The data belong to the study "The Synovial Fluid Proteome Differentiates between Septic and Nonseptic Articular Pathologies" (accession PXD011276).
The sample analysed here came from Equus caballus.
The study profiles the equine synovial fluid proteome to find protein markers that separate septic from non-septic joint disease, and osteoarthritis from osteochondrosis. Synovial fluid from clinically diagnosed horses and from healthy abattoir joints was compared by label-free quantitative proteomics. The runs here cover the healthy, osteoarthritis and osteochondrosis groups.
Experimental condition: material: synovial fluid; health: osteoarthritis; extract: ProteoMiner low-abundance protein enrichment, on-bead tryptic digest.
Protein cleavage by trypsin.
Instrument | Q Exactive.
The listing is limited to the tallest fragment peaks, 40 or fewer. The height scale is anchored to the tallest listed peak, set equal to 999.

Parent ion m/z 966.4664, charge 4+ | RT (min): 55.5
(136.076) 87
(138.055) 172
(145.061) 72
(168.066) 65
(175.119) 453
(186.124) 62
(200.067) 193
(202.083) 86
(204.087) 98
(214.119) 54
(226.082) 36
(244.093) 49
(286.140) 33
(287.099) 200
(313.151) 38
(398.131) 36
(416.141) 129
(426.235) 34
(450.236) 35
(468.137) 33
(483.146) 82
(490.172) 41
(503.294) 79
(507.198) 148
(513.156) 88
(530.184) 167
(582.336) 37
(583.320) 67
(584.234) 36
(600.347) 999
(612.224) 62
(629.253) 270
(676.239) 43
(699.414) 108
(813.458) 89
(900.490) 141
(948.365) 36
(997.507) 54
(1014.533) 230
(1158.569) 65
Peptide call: [Carbamidomethyl]-DNENVVGEYSSELEKHQLYIDETVNSNVPTNIR
Chance of being right: 0.40
Not ruled out: none of these, 0.60
Peak assignments: {"imm. Y": 136.076, "a(1)": 145.061, "y(1)": 175.119, "internal-NV-CO": 186.124, "internal-NS": 202.083, "internal-NV": 214.119, "internal-NE-H2O": 226.082, "internal-NE": 244.093, "internal-VGE": 286.140, "b(2)": 287.099, "internal-PTN": 313.151, "b(3)-H2O": 398.131, "b(3)": 416.141, "internal-PTNI": 426.235, "y(4)": 503.294, "b(4)-NH3": 513.156, "b(4)": 530.184, "y(5)-H2O": 582.336, "y(5)-NH3": 583.320, "y(5)": 600.347, "b(5)-NH3": 612.224, "b(5)": 629.253, "y(6)": 699.414, "y(7)": 813.458, "y(8)": 900.490, "y(9)-NH3": 997.507, "y(9)": 1014.533}